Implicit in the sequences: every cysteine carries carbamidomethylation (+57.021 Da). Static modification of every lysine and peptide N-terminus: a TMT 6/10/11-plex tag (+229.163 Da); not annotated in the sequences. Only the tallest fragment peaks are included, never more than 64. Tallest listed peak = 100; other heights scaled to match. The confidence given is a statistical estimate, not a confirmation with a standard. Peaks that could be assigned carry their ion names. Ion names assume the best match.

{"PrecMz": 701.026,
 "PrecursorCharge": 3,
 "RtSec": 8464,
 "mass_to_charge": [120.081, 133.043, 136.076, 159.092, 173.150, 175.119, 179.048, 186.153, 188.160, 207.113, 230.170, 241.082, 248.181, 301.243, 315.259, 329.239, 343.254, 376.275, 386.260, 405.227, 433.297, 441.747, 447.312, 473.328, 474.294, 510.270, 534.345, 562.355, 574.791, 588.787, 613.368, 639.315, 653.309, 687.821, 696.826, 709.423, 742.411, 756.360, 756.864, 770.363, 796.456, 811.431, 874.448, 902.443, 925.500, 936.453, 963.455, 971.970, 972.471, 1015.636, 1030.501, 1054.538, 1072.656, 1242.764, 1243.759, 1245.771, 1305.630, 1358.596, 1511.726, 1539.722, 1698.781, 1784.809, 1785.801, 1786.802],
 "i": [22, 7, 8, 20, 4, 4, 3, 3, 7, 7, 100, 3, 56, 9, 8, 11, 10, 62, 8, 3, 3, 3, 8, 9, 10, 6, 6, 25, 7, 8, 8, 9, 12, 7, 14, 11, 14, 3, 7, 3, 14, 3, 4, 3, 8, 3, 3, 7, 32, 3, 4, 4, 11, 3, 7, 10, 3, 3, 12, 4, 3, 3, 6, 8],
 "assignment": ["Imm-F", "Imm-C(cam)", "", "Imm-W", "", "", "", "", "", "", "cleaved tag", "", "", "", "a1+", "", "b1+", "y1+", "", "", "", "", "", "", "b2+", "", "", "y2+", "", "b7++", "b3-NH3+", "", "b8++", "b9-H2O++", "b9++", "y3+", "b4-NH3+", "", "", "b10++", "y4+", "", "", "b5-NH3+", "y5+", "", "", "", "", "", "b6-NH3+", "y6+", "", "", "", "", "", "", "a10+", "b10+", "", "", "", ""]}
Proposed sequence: IMRECQEESFWK (0.99)
Modified residues: only the fixed ones | Calculated monoisotopic mass: 2100.0538 Da | Explained intensity: 57% | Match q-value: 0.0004 | From protein: OCIA domain-containing protein 2 (OCIAD2, Q56VL3) | Neutral mass: 2100.056 Da | Order taken from the database: R3-Q6

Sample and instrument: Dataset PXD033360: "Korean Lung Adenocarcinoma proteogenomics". The origin of the sample is Homo sapiens. Digestion was done with trypsin. Spectra from Q Exactive, fragmentation method HCD.